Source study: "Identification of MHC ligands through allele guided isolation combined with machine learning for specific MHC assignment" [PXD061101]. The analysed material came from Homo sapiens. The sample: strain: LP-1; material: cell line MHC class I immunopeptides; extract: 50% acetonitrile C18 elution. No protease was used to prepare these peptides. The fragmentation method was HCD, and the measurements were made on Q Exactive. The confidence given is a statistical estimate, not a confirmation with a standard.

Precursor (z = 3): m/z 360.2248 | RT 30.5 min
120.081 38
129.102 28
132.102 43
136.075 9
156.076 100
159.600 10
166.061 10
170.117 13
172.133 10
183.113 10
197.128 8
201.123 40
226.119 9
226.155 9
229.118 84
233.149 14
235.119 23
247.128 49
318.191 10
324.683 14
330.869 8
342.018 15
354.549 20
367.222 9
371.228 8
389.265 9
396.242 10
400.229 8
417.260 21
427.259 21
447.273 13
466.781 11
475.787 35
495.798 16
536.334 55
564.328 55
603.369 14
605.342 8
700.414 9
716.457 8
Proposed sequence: KPHLEKLTL, 99%
Modifications: none
Elemental formula: C50H87N13O13
Precursor mass error: -1.9 ppm
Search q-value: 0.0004
Species: Homo sapiens
Observed mass: 1077.653 Da
Peak annotations:
y1	132.102
y8^2+	475.787
y7^2+	427.259
precursor-NH3^3+	354.549
y2	233.149
y5	603.369
y8-H2O^2+	466.781
b2	226.155
b6^2+	367.222
LEK internal	371.228
y6	716.457
b5	605.342